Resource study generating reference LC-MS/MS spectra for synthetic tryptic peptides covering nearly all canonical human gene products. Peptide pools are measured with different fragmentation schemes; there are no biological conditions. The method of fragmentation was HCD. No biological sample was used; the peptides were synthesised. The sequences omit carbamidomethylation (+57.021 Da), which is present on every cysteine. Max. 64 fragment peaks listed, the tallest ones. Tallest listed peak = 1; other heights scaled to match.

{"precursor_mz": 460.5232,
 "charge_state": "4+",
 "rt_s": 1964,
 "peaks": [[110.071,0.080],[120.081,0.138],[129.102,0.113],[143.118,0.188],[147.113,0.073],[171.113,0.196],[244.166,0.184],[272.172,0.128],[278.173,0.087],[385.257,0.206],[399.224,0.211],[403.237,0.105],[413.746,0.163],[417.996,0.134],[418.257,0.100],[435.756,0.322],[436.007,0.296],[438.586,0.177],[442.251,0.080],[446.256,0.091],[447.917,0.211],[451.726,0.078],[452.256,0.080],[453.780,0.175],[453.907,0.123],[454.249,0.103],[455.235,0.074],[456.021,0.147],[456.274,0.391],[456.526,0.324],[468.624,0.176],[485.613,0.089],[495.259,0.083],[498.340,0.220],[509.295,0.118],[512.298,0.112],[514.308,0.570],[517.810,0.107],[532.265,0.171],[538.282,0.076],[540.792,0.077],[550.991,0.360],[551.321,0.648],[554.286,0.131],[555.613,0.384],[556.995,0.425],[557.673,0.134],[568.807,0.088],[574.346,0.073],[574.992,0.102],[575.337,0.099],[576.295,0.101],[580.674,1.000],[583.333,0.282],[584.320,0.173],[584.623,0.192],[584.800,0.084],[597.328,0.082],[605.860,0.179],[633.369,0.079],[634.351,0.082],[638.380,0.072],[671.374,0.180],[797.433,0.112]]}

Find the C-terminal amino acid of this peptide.
R, that is, arginine.

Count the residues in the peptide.
Peptide length = 16 residues.

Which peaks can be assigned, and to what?
272.172: y2, 385.257: y3, 498.340: y4, 418.257: y7^2, 453.780: y8^2, 517.810: y9^2, 574.346: y10^2, 638.380: y11^2, 468.624: y12^3, 514.308: y13^3, 556.995: y14^3, 417.996: y14^4, 580.674: y15^3, 435.756: y15^4, 171.113: b2, 403.237: b7^2, 671.374: b12^2, 447.917: b12^3, 485.613: b13^3, 509.295: y9-NH3^2, 143.118: a2, 456.021: precursor-H2O^4, 110.071: Imm-H, 436.007: y15^4 M+1

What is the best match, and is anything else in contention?
VAQHKQLQALSHLLPR
Estimated confidence: 99%